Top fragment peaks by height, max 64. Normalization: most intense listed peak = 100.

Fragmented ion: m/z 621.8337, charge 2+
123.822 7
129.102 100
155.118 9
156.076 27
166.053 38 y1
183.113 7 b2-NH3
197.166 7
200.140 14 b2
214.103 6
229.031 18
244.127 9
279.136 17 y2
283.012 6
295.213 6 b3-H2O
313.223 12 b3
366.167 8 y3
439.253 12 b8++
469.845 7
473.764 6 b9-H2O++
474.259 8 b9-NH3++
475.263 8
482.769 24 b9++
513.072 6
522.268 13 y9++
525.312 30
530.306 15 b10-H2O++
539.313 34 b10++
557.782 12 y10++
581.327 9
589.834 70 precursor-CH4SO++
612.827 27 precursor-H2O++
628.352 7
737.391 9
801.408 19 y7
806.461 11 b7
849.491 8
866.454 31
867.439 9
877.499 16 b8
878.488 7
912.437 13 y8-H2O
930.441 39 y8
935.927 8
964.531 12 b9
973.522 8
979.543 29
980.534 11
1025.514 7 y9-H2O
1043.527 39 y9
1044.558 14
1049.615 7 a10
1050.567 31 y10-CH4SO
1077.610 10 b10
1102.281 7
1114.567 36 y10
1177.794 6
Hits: {"KAIEARHASLM(+15.99)": "99%"}
Mods: oxidation on M11 | Molecular formula: C52H91N17O16S | Mass error: -1.8 ppm | Matched intensity: 58% | Backbone bonds with an ion: 8 of 10 | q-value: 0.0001 | Source protein: Spectrin alpha chain, non-erythrocytic 1 (SPTAN1, Q13813) | Protein's organism: Homo sapiens

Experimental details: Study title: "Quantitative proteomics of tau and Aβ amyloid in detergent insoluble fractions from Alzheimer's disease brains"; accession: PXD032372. Sample source (organism): Homo sapiens. Conditions of this sample: material: frontal cortex; clinical group: Alzheimer's disease. The protease here was Lys-N. Fragmentation: HCD; instrument: Orbitrap Eclipse.